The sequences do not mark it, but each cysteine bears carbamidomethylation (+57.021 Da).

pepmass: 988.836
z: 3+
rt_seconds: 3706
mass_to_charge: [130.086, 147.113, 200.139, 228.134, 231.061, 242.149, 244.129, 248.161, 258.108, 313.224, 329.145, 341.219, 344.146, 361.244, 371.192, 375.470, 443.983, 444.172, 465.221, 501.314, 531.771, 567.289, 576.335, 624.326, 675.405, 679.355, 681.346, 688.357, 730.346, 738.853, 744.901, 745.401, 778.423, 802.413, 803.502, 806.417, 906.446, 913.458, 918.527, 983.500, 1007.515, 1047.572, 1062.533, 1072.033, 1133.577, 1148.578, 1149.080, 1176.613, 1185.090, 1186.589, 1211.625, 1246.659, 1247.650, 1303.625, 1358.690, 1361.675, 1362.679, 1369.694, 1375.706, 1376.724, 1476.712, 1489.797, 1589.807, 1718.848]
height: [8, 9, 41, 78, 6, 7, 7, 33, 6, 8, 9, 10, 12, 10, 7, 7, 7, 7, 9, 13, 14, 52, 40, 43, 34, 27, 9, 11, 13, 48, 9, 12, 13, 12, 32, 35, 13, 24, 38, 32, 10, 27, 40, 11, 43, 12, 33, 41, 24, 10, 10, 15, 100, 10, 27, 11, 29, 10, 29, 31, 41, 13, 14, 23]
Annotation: 147.113 = y1; 248.161 = y2; 361.244 = y3; 576.335 = y5; 675.405 = y6; 803.502 = y7; 918.527 = y8; 1047.572 = y9; 1176.613 = y10; 1247.650 = y11; 624.326 = y11 2+; 1375.706 = y12; 688.357 = y12 2+; 744.901 = y13 2+; 802.413 = y14 2+; 1718.848 = y15; 1148.578 = y20 2+; 228.134 = b2; 341.219 = b3; 806.417 = b7; 1062.533 = b9; 531.771 = b9 2+; 1133.577 = b10; 567.289 = b10 2+; 1246.659 = b11; 1361.675 = b12; 681.346 = b12 2+; 1476.712 = b13; 738.853 = b13 2+; 1589.807 = b14; 130.086 = y1-NH3; 1358.690 = y12-NH3; 679.355 = y12-H2O 2+; 730.346 = b13-NH3 2+; 200.139 = a2; 313.224 = a3; 778.423 = a7; 231.061 = int(DD); 242.149 = int(LQ); 244.129 = int(DK); 258.108 = int(QE); 329.145 = int(QEA); 344.146 = int(LDD); 371.192 = int(LQE); 465.221 = int(AHQQ); 745.401 = y13 2+ isotope; 1149.080 = y20 2+ isotope
Peptide call: K[Formyl]ALQEAHQQALDDLQAEEDKVNTLTK - toss-up, 50% or [Formyl]-KALQEAHQQALDDLQAEEDKVNTLTK - toss-up, 40%
Positional isomers that this scan does not fully resolve.
Precursor neutral mass: 2963.486 Da

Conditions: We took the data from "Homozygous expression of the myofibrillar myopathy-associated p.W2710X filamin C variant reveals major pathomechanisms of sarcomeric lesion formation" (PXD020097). The sample is from Mus musculus. Protein cleavage by trypsin. Acquisition instrument: Q Exactive.